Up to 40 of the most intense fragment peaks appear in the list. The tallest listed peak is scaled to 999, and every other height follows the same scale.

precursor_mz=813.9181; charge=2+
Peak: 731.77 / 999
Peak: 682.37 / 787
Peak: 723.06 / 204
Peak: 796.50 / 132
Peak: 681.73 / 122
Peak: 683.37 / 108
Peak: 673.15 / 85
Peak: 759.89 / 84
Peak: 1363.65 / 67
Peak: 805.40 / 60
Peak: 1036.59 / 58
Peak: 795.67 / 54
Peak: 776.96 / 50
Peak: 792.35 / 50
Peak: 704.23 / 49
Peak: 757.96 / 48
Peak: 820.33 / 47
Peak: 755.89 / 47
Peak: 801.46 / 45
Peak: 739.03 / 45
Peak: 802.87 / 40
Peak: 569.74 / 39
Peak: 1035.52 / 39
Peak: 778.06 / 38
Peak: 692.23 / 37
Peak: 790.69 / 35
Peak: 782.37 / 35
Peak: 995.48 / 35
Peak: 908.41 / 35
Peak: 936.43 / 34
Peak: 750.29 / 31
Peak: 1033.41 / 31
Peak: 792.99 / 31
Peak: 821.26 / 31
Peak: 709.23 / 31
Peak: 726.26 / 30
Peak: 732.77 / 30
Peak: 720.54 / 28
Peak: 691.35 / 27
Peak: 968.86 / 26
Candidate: [TMT6plex]-FQSVESGANNVVF
Probability correct: 0.75
Neutral mass: 1625.822 Da
Peak annotations: 673.15 (b(4)-H2O), 691.35 (b(4)), 720.54 (y(7)), 792.35 (a(5)), 820.33 (b(5)), 821.26 (b(5) 13C), 936.43 (y(9))

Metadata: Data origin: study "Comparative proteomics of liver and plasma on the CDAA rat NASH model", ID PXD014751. The sample is from Rattus norvegicus. Sample details: strain: Han Wistar (RjHan:WI); time: 12 weeks on diet; diet: CDAA and CSAA animals mixed in one TMT plex. Peptides were produced with trypsin as the protease. MS instrument: Orbitrap Fusion Lumos | fragmentation: CID. The fragment scans are low resolution (about ±0.5 m/z).